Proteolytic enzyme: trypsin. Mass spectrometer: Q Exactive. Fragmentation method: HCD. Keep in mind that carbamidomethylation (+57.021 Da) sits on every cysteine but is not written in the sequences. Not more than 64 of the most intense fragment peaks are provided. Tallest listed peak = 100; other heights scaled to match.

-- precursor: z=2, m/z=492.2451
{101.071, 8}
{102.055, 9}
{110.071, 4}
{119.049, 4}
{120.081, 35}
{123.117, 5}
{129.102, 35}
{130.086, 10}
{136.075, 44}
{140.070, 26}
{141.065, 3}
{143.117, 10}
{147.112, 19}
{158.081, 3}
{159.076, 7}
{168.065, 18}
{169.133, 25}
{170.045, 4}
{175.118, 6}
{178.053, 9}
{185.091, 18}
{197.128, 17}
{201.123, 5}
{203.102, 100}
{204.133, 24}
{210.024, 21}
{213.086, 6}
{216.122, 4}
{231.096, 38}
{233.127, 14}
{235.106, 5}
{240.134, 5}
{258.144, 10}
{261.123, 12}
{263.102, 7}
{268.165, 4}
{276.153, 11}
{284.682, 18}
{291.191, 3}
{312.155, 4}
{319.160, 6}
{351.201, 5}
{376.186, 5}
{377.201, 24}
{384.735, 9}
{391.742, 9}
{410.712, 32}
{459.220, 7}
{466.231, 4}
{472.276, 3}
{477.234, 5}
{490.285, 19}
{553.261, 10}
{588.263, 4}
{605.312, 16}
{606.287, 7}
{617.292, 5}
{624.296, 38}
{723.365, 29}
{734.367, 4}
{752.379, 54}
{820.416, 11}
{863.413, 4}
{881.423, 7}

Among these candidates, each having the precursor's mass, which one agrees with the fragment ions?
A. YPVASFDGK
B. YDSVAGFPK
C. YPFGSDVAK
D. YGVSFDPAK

A, peptide YPVASFDGK.

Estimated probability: 99%
Peak identities: 120.081 immonium F, 129.102 y1-H2O, 130.086 y1-NH3, 136.075 immonium Y, 147.112 y1, 204.133 y2, 233.127 a2, 240.134 int(VAS-H2O), 258.144 int(VAS), 261.123 b2, 268.165 int(PVA), 319.160 y3, 410.712 y8^2, 466.231 y4, 553.261 y5, 606.287 y6-H2O, 617.292 int(PVASFD), 624.296 y6, 723.365 y7, 820.416 y8